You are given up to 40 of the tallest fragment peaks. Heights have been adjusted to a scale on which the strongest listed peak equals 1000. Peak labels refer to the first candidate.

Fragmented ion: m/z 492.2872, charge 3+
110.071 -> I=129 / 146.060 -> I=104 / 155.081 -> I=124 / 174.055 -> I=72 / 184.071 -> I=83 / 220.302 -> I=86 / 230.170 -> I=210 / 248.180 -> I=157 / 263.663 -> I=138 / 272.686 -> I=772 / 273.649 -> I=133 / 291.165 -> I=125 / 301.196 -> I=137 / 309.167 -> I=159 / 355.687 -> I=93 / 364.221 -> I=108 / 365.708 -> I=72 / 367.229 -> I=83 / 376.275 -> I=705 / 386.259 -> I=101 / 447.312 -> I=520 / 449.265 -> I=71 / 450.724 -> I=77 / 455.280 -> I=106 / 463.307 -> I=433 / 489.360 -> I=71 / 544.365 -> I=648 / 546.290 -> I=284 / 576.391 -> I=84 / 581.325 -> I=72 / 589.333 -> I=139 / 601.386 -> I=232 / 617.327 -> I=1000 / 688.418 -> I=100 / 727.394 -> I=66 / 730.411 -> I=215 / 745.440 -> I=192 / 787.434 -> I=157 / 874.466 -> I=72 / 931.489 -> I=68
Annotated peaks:
y1 +K[TMT6plex] 376.275
y2 +A 447.312
y3 +P 544.365
y3(2+) 272.686
y4 +G 601.386
y4(2+) 301.196
y5 +S 688.418
y6 +G 745.440
b2 +[TMT6plex]-GV 386.259
b3 +C[Carbamidomethyl] 546.290
b4 +A 617.327
b5 +L 730.411
b6 +G 787.434
b7 +S 874.466
b8 +G 931.489
y6-H2O(2+) 364.221
a4 589.333
internal GP 155.081
intact tag 230.170
Peptide: [TMT6plex]-GVC[Carbamidomethyl]ALGSGPAK[TMT6plex]
How sure: confident, 99%
Calculated mass: 1473.8379 Da; Backbone bonds with an ion: 9 of 10; Protein: DUF4198 domain-containing protein (DQK91_18590, A0A6P1ZCS2); Taxon: Oceanidesulfovibrio marinus; Measured neutral mass: 1473.840 Da; Peptide ends: one end was not made by the enzyme; Order not shown by the fragments: G1-V2

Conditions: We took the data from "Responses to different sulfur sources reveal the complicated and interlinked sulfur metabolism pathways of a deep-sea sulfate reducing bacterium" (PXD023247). The sample analysed here came from Oceanidesulfovibrio marinus. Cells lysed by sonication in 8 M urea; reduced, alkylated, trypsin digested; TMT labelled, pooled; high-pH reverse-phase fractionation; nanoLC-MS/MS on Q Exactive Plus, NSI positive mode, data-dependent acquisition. Sample conditions: run type: fraction series; strain: CS1; material: cells. The proteins underwent trypsin digestion. Instrument used: Q Exactive Plus. Fragmentation used: HCD.